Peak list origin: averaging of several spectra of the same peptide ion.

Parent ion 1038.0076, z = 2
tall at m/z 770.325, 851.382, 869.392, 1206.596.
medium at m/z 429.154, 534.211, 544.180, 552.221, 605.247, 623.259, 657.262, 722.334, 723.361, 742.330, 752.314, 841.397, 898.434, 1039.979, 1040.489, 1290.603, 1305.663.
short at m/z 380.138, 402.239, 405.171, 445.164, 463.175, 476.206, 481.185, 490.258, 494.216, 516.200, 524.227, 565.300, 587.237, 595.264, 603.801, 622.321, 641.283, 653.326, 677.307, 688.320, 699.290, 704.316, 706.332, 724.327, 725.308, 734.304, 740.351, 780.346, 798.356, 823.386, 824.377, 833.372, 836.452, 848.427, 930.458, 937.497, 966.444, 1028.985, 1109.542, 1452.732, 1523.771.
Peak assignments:
m/z 380.138: b3
m/z 402.239: y4
m/z 463.175: b4-H2O
m/z 481.185: b4
m/z 524.227: a5
m/z 534.211: b5-H2O
m/z 552.221: b5
m/z 565.300: y5
m/z 595.264: a6
m/z 603.801: y12^2+
m/z 605.247: b6-H2O
m/z 622.321: y6
m/z 623.259: b6
m/z 723.361: y7
m/z 742.330: a7
m/z 752.314: b7-H2O
m/z 770.325: b7
m/z 836.452: y8
m/z 841.397: a8
m/z 848.427: y17^2+
m/z 851.382: b8-H2O
m/z 869.392: b8
m/z 937.497: y9
m/z 966.444: b9
m/z 1028.985: p-H2O^2+
m/z 1109.542: y11
m/z 1206.596: y12
m/z 1305.663: y13
m/z 1452.732: y14
m/z 1523.771: y15
Assignment: ESYTAAFVPGDTITGYGVAR
Reliability: 99%
Modifications: none | Monoisotopic mass: 2074.0007 Da | Bonds covered: 13 of 19 | Order not fixed by the main ion series: E1-Y3, G10-D11, G17-R20

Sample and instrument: The sample was prepared from Zea mays. Fragmentation method: CID.